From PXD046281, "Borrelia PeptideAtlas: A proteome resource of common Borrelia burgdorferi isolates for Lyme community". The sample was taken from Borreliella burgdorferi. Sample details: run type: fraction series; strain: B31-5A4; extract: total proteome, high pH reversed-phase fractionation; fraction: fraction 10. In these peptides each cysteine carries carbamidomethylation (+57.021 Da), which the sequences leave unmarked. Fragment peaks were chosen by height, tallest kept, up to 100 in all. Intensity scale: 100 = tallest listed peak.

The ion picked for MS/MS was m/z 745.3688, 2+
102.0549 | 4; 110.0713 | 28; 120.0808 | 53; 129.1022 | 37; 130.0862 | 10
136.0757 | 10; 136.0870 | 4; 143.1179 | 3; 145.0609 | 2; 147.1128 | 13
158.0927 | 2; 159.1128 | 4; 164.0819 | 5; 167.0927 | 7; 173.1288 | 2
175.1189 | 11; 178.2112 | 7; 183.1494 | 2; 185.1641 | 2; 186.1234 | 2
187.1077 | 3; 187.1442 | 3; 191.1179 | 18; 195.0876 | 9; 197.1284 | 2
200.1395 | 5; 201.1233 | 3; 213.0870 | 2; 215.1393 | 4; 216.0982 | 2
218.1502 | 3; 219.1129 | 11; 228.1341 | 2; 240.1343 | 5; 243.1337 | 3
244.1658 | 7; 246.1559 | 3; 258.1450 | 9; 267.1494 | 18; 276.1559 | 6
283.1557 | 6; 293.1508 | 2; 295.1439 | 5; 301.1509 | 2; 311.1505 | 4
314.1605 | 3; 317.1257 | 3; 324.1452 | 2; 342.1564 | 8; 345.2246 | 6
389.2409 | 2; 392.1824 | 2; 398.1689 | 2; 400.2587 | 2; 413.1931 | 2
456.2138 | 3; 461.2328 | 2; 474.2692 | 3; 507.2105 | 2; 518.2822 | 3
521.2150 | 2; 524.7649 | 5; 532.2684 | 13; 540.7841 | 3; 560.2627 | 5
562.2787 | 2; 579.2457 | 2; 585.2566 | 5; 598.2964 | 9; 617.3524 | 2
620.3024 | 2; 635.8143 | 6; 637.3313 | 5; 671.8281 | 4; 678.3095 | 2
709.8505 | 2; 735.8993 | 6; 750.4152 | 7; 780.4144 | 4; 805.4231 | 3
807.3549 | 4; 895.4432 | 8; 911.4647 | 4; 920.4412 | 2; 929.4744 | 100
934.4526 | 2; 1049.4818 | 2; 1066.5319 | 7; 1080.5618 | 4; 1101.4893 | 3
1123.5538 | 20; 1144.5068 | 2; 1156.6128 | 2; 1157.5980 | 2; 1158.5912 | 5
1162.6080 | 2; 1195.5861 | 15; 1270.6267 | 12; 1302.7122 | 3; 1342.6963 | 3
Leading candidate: FFN[Deamidated]GKDYVEIEK, probability 0.90
PTMs: deamidation on N3 | Chemical formula: C70H100N14O22 | Calculated monoisotopic mass: 1488.7137 Da | Precursor error: +6.3 ppm | Intensity explained: 36% | Cleavages seen: 10 of 11 | Order not fixed by the main ion series: G4-K5
Identified fragments: [(102.0549, "E immonium"), (120.0808, "F immonium"), (129.1022, "y1-H2O"), (130.0862, "y1-NH3"), (136.0757, "Y immonium"), (147.1128, "y1"), (258.1450, "y2-H2O"), (267.1494, "a2"), (276.1559, "y2"), (295.1439, "b2"), (301.1509, "int(N[Deamidated]GK)"), (389.2409, "y3"), (392.1824, "int(YVE)"), (507.2105, "int(DYVE)"), (518.2822, "y4"), (532.2684, "y9-NH3++"), (540.7841, "y9++"), (598.2964, "y10++"), (617.3524, "y5"), (671.8281, "y11++"), (780.4144, "y6"), (895.4432, "y7"), (1080.5618, "y9"), (1101.4893, "b9"), (1195.5861, "y10")]